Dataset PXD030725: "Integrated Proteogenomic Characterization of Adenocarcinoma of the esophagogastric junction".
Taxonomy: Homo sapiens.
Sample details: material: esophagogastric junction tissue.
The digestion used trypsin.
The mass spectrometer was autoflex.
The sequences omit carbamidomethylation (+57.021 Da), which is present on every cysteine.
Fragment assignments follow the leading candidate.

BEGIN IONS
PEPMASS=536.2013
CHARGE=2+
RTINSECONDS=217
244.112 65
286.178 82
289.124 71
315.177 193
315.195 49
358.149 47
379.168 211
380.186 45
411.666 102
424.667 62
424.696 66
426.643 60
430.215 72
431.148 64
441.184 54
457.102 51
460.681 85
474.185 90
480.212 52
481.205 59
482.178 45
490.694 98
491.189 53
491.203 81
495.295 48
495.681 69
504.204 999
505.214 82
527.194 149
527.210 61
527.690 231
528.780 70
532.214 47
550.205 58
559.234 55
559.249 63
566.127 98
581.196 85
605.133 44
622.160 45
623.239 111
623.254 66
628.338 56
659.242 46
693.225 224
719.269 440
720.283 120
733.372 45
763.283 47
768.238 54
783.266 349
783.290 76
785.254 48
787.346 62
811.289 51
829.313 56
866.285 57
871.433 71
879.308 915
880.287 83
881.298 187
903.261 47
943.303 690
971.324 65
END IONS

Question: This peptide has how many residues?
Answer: A total of 8 residues.

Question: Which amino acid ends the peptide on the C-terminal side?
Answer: R, arginine.

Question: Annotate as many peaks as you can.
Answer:
y5	623.239
y6	783.266
y7	943.303
b5	693.225
y3-64	315.177
y5-64	559.249
y7-64	879.308
b3-18	431.148
precursor-64^2	504.204
precursor-18^2	527.194
precursor-17^2	527.690

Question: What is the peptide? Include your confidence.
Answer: KCCEDGM(ox)R
Conf.: confident, 99%
Next best: -

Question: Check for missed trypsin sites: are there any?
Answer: Total missed: 1 (after K1).

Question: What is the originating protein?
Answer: Complement C3 (C3, P01024), residues 692 to 699 (other genes whose proteins hold it: 1).